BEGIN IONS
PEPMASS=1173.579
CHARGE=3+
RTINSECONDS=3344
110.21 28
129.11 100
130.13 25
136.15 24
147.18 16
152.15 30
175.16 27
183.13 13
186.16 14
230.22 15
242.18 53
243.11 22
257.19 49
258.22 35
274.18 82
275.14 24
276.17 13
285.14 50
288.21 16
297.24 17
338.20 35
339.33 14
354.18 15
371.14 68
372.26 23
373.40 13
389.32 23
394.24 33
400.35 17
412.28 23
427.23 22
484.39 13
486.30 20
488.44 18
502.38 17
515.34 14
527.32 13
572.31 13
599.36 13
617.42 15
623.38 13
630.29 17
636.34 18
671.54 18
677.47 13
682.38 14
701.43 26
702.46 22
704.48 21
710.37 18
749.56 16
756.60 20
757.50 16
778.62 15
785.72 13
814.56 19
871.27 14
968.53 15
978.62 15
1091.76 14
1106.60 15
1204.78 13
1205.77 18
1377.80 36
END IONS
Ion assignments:
129.11  y1-H2O
136.15  immonium Y
147.18  y1
389.32  y3
400.35  b4
488.44  y4
515.34  b5
572.31  b6
599.36  y5-H2O
617.42  y5
671.54  b7
701.43  b14(2+)
704.48  y6
749.56  y19(3+)
968.53  y8
Candidates, best first:
  ATKVDGVFTADPAKDPTATMYEQLTYSEVLEK (confidence 90%)
Modified residues: none
Molecular formula: C156H244N36O54S
Calculated mass: 3517.7174 Da
Bonds covered: 12 of 31
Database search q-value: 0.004
Observed mass: 3517.715 Da

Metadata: Sampled organism(s): Escherichia coli. Experimental condition: material: cell pellet; medium: Mueller-Hinton II broth; time: overnight culture. Digestion enzyme: trypsin. Spectra were acquired by HCD fragmentation; the instrument was Orbitrap Fusion Lumos. Low-resolution MS/MS; allow 0.5 m/z on fragment masses.